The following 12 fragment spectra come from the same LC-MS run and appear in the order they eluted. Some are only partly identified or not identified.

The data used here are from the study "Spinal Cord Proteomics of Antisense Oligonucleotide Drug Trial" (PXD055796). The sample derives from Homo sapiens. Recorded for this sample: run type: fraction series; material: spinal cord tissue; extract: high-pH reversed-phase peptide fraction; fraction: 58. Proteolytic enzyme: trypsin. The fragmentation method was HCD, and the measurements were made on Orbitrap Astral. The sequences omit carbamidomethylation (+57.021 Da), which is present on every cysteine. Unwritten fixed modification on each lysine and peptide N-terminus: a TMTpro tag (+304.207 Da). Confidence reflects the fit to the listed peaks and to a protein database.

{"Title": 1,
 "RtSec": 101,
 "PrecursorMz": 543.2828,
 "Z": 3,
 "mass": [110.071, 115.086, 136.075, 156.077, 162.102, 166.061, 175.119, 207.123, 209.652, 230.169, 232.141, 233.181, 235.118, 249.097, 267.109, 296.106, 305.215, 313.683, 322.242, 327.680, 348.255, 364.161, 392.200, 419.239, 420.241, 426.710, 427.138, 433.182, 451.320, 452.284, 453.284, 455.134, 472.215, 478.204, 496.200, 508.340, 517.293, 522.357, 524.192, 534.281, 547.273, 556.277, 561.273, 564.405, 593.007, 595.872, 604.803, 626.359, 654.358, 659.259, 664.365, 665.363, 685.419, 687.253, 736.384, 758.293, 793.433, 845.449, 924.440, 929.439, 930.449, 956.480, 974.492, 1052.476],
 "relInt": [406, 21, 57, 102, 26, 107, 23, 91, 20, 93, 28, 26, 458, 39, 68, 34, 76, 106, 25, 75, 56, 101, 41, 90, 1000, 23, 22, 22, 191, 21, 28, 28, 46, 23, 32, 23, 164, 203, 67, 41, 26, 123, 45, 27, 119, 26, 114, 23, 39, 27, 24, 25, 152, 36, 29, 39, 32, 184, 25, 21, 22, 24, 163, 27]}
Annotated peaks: 451.320 is y1, 522.357 is y2, 685.419 is y3, 845.449 is y4, 974.492 is y5, 556.277 is y6^2+, 604.803 is y7^2+, 420.241 is b1, 517.293 is b2, 654.358 is b3, 327.680 is b3^2+, 392.200 is b4^2+, 472.215 is b5^2+, 956.480 is y5-H2O, 547.273 is y6-H2O^2+, 626.359 is a3, 207.123 is internal PH-CO, 235.118 is internal PH, 249.097 is internal HE-H2O, 267.109 is internal HE, 364.161 is internal PHE, 427.138 is internal HEC, 524.192 is internal PHEC, 687.253 is internal PHECY, 758.293 is internal PHECYA, 110.071 is imm(H), 136.075 is imm(Y), 305.215 is cleaved tag
Hits:
- DPHECYAK: 0.99

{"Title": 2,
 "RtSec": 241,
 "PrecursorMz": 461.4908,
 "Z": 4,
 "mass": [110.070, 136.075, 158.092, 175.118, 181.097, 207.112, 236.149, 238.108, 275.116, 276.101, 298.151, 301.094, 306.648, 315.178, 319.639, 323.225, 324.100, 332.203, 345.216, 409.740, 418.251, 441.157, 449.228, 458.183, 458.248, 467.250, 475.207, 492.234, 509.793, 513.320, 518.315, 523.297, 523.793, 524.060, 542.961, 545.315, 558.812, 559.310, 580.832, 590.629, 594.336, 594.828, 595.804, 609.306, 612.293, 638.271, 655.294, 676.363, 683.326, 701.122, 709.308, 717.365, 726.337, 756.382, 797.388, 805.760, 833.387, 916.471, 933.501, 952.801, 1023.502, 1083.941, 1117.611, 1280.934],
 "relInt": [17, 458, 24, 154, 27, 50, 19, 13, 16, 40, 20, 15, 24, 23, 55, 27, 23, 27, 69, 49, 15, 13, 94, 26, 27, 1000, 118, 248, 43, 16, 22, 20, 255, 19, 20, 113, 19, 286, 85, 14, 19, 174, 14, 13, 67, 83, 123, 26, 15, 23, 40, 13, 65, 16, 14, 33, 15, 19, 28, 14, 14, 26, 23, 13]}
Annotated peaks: 175.118 is y1, 332.203 is y2, 492.234 is y3, 655.294 is y4, 726.337 is y5, 345.216 is b3^2+, 409.740 is b4^2+, 933.501 is b5, 467.250 is b5^2+, 523.793 is b6^2+, 1117.611 is b7, 559.310 is b7^2+, 594.828 is b8^2+, 676.363 is b9^2+, 756.382 is b10^2+, 158.092 is y1-NH3, 315.178 is y2-NH3, 475.207 is y3-NH3, 238.108 is y3-NH3^2+, 638.271 is y4-NH3, 319.639 is y4-NH3^2+, 709.308 is y5-NH3, 916.471 is b5-NH3, 458.248 is b5-H2O^2+, 324.100 is internal YC, 136.075 is imm(Y)
Hits:
- RLDEDLAAYCR(cit)R: 0.90

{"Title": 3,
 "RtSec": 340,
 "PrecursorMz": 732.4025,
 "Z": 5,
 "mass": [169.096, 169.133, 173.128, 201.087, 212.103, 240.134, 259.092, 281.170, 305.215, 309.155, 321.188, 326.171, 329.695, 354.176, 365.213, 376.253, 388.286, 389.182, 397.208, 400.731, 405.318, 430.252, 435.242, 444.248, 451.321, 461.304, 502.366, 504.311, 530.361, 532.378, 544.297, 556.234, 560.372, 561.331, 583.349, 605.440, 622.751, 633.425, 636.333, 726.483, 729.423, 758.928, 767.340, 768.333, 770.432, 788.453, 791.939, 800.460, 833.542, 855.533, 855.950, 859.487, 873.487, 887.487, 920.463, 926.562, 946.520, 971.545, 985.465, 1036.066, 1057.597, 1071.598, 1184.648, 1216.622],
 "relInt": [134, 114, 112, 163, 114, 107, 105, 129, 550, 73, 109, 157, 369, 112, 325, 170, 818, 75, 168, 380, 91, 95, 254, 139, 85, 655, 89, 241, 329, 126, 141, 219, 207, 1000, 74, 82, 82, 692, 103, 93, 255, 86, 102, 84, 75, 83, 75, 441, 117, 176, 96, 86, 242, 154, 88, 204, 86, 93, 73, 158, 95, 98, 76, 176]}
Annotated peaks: 451.321 is y1, 633.425 is y3, 833.542 is y5, 758.928 is y12^2+, 376.253 is b1, 504.311 is b2, 561.331 is b3, 729.423 is b5, 800.460 is b6, 887.487 is b7, 1216.622 is b10, 873.487 is b12^2+, 971.545 is b14^2+, 1036.066 is b15^2+, 1071.598 is b16^2+, 532.378 is y2-H2O, 240.134 is internal PAA, 326.171 is internal PVE, 354.176 is internal QGPA, 397.208 is internal PVEA, 556.234 is internal PAANSD, 726.483 is internal PKPV, 788.453 is internal EEPK, 855.533 is internal PKPVE, 926.562 is internal PKPVEA, 305.215 is cleaved tag
Hits:
- AQGPAASAEEPKPVEAPAANSDQTVT(-h2o)VK: 0.50

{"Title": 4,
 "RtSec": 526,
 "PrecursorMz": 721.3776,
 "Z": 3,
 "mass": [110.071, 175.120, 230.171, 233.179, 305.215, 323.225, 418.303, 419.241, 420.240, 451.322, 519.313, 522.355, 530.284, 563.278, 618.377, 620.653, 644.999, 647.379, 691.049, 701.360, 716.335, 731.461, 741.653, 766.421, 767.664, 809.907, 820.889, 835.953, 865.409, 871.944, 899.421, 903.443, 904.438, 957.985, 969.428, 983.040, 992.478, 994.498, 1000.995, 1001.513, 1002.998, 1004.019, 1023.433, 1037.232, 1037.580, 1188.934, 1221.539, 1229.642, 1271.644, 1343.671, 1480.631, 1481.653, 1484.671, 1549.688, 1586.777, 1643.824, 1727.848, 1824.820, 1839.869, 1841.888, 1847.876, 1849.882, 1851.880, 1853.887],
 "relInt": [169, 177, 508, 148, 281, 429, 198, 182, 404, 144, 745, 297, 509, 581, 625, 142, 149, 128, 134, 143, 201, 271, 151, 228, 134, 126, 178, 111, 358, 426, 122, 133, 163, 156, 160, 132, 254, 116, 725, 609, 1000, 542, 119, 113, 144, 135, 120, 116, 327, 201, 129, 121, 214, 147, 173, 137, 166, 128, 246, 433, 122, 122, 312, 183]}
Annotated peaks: 451.322 is y1, 522.355 is y2, 766.421 is y4, 1037.580 is y7, 1271.644 is y9, 716.335 is y10^2+, 1643.824 is y12, 871.944 is y13^2+, 420.240 is b1, 519.313 is b2, 618.377 is b3, 731.461 is b4, 305.215 is cleaved tag
Hits:
- DVVICPDASLEDAK, carrying a sodium ion in place of a proton (+21.982 Da) at an undetermined site: 0.90

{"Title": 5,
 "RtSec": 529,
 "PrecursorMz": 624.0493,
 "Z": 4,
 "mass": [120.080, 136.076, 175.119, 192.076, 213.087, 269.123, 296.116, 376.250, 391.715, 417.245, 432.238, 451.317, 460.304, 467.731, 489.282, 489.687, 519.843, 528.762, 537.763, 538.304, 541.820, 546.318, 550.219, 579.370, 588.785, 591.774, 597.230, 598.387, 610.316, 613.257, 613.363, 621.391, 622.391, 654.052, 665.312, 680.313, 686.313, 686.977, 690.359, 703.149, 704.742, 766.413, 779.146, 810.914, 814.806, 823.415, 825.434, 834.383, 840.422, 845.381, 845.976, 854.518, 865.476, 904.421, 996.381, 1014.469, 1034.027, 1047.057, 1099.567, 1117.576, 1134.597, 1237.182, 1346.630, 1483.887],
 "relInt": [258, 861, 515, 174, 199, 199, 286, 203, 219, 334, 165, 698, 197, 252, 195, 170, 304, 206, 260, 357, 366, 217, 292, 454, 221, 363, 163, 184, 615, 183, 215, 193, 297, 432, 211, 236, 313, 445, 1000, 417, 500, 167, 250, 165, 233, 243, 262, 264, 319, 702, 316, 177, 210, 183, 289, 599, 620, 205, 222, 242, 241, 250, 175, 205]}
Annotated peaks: 175.119 is y1, 417.245 is y3, 690.359 is y6, 537.763 is y10^2+, 1346.630 is y13, 376.250 is b1, 610.316 is b3, 904.421 is b5, 528.762 is y10-H2O^2+, 665.312 is y13-NH3^2+, 546.318 is b3-CH4SO, 840.422 is b5-CH4SO, 136.076 is imm(Y)
Hits:
- ASM(ox)MYLENGTPDTAAMALER picked at isotope +1: 0.80

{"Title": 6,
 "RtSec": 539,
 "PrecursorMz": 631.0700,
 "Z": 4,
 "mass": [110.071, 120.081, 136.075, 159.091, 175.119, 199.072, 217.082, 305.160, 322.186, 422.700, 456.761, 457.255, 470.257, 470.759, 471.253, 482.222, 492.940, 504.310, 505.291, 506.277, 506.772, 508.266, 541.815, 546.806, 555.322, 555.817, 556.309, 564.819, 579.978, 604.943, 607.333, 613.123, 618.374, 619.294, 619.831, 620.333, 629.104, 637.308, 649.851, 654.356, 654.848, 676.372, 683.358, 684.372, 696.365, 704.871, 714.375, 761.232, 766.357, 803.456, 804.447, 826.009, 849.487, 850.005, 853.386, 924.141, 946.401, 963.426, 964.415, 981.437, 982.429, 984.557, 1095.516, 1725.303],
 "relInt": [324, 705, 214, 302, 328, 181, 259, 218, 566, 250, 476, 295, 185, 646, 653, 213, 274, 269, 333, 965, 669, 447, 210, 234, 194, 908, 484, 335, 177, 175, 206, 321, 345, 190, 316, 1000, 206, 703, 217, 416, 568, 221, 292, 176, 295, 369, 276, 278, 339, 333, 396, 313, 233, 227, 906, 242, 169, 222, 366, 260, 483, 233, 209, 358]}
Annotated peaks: 175.119 is y1, 322.186 is y2, 508.266 is y3, 637.308 is y4, 766.357 is y5, 853.386 is y6, 981.437 is y7, 505.291 is b2, 618.374 is b3, 804.447 is b5, 471.253 is b6^2+, 506.772 is b7^2+, 556.309 is b8^2+, 620.333 is b9^2+, 714.375 is b11^2+, 305.160 is y2-NH3, 619.294 is y4-H2O, 963.426 is y7-H2O, 964.415 is y7-NH3, 482.222 is y7-H2O^2+, 654.848 is b10-H2O^2+, 199.072 is internal SE-H2O, 217.082 is internal SE, 110.071 is imm(H), 120.081 is imm(F), 159.091 is imm(W)
Hits:
- AQ(deam)LEGHAVQSTLQSEEWFR: 0.95

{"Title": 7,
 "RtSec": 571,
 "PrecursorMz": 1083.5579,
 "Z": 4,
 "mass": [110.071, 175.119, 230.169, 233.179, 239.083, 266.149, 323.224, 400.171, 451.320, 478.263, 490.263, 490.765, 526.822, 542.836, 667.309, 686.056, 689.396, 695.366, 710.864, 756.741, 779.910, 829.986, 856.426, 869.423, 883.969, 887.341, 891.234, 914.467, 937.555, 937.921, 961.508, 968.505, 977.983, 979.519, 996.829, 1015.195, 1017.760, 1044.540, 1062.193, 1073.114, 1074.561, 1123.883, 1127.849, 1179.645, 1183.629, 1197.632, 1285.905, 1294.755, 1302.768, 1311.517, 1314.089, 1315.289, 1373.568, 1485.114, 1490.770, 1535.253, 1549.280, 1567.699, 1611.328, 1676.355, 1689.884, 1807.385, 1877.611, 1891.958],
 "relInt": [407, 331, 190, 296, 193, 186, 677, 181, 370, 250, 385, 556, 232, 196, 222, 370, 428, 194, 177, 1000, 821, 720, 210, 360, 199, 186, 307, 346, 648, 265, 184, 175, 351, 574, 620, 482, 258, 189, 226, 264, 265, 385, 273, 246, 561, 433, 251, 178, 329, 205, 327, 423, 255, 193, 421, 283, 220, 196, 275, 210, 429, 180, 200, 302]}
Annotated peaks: 451.320 is y1, 979.519 is y6, 490.263 is y6^2+, 1179.645 is y8, 689.396 is b7^2+, 829.986 is b10^2+, 961.508 is y6-H2O, 490.765 is y6^2+ isotope
Hits:
- KGEEVEPAPIVDSGTVSDQDSCLQSLPDCGVK picked at isotope +2: 0.60

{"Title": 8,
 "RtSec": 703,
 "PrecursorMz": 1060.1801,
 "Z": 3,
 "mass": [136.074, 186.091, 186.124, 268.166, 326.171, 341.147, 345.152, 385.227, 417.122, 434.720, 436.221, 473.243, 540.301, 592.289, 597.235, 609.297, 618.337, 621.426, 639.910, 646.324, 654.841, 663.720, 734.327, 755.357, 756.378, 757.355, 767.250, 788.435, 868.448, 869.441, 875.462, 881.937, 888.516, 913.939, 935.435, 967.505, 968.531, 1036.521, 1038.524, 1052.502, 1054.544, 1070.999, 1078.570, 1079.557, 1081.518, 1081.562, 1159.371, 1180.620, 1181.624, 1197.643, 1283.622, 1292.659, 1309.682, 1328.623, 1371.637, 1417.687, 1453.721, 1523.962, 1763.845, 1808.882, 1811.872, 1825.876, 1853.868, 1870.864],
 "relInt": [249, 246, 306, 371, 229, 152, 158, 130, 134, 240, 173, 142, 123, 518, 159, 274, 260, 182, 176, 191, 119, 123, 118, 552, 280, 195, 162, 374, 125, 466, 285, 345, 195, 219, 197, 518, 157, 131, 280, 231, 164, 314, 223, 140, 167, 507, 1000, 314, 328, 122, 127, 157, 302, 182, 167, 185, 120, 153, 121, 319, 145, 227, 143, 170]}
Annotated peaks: 618.337 is y5, 875.462 is y8, 1038.524 is y9, 1371.637 is y11, 592.289 is b3, 755.357 is b4, 868.448 is b5, 967.505 is b6, 1081.562 is b7, 1180.620 is b8, 326.171 is internal PID, 136.074 is imm(Y), 1181.624 is b8 isotope
Hits:
- DGDYIVNVQPIDDGWM(ox)YGTVQ(deam)RTGR picked at isotope +2: 0.70

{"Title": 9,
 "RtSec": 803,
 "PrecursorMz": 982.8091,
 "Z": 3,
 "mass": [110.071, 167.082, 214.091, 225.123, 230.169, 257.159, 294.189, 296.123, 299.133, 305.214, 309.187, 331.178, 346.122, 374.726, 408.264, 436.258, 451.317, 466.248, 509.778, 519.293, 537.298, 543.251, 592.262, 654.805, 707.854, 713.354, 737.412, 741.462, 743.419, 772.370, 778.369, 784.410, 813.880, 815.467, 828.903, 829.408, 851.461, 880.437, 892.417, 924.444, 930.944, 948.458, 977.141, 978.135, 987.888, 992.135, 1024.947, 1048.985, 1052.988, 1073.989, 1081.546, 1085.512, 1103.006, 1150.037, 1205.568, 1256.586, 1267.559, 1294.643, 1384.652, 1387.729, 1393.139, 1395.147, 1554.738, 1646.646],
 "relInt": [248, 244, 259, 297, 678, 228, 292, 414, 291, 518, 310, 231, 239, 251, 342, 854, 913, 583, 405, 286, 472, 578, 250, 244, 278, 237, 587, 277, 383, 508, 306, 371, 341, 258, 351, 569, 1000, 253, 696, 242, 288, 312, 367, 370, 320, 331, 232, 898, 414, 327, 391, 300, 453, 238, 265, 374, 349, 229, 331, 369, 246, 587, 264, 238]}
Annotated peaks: no ion series assigned
Hits: unidentified

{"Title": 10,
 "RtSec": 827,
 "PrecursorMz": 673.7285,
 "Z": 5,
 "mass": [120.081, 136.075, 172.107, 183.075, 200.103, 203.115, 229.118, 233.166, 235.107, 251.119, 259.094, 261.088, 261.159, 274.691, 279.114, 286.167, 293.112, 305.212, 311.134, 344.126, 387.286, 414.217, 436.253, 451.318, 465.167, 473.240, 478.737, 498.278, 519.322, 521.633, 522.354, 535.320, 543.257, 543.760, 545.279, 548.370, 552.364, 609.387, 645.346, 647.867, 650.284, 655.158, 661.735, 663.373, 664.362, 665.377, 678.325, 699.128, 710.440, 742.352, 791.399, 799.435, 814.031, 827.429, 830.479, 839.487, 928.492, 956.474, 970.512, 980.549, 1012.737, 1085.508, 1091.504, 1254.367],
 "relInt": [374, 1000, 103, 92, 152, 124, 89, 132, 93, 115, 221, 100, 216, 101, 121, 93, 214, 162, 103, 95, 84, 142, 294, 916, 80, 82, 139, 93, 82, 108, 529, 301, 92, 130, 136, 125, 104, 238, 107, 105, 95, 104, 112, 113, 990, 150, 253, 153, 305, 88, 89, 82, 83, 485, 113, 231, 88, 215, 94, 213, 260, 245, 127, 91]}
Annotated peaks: 451.318 is y1, 522.354 is y2, 609.387 is y3, 710.440 is y4, 970.512 is y6, 436.253 is b1, 535.320 is b2, 664.362 is b3, 827.429 is b4, 956.474 is b5, 1085.508 is b6, 663.373 is y9-H2O^2+, 799.435 is a4, 172.107 is internal AQ-CO, 200.103 is internal AQ, 229.118 is internal VE, 233.166 is internal LF-CO, 235.107 is internal AY, 251.119 is internal FM-CO, 259.094 is internal EE, 261.088 is internal ME, 261.159 is internal LF, 279.114 is internal FM, 293.112 is internal EY, 120.081 is imm(F), 136.075 is imm(Y), 305.212 is cleaved tag
Hits:
- MVEYEEAQAYADDNSLLFMETSAK picked at isotope +1: 0.95

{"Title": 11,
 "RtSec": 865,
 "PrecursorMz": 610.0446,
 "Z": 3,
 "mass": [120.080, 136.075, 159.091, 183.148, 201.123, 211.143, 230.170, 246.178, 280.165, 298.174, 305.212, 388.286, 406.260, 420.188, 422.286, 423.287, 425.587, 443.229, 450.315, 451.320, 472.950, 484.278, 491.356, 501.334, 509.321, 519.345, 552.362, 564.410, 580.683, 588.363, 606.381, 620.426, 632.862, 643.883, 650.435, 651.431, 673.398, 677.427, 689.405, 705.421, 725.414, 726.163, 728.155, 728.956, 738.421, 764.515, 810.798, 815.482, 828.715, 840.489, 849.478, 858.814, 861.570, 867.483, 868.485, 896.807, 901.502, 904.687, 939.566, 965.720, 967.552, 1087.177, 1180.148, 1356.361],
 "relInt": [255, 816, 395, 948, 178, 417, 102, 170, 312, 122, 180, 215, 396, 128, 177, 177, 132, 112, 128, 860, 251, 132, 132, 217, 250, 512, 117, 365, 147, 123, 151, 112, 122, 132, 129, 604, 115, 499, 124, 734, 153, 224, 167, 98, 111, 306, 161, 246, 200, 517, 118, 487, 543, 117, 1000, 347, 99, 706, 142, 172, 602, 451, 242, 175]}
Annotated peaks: 451.320 is y1, 651.431 is y3, 764.515 is y4, 861.570 is y5, 406.260 is b1, 519.345 is b2, 705.421 is b3, 868.485 is b4, 967.552 is b5, 422.286 is y5-H2O^2+, 501.334 is b2-H2O, 677.427 is a3, 840.489 is a4, 183.148 is internal PL-CO, 201.123 is internal LS, 211.143 is internal PL, 280.165 is internal PLS-H2O, 298.174 is internal PLS, 136.075 is imm(Y), 159.091 is imm(W), 305.212 is cleaved tag
Hits:
- TLWYVPLSLK: 0.99

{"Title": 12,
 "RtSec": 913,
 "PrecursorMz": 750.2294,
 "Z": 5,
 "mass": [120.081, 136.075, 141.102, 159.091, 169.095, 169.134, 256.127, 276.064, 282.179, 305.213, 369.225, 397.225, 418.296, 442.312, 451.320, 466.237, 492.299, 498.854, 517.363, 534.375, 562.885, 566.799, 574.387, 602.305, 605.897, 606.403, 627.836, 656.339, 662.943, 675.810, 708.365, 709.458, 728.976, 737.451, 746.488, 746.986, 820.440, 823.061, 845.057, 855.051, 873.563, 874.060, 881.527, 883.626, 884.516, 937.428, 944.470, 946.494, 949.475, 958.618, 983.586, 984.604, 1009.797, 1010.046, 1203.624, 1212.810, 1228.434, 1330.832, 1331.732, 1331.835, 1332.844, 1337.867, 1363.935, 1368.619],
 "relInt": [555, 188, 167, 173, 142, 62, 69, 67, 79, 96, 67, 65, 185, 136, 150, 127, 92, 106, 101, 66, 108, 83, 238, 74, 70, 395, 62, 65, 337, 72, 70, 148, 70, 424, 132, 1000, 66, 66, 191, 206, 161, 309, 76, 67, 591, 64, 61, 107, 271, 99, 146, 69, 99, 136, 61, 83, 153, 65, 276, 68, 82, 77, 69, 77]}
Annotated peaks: 451.320 is y1, 883.626 is y2, 442.312 is y2^2+, 498.854 is y3^2+, 534.375 is y4^2+, 562.885 is y5^2+, 606.403 is y6^2+, 662.943 is y7^2+, 746.986 is y9^2+, 845.057 is y11^2+, 873.563 is y12^2+, 958.618 is y14^2+, 418.296 is b1, 517.363 is b2, 574.387 is b3, 737.451 is b4, 884.516 is b5, 983.586 is b6, 709.458 is a4, 141.102 is internal PA-CO, 169.095 is internal PA, 276.064 is internal CD, 282.179 is internal PAI, 120.081 is imm(F), 136.075 is imm(Y), 305.213 is cleaved tag, 874.060 is y12^2+ isotope
Hits:
- IVGYFVSGCDPSIMGIGPVPAISGALKK picked at isotope +1: 0.99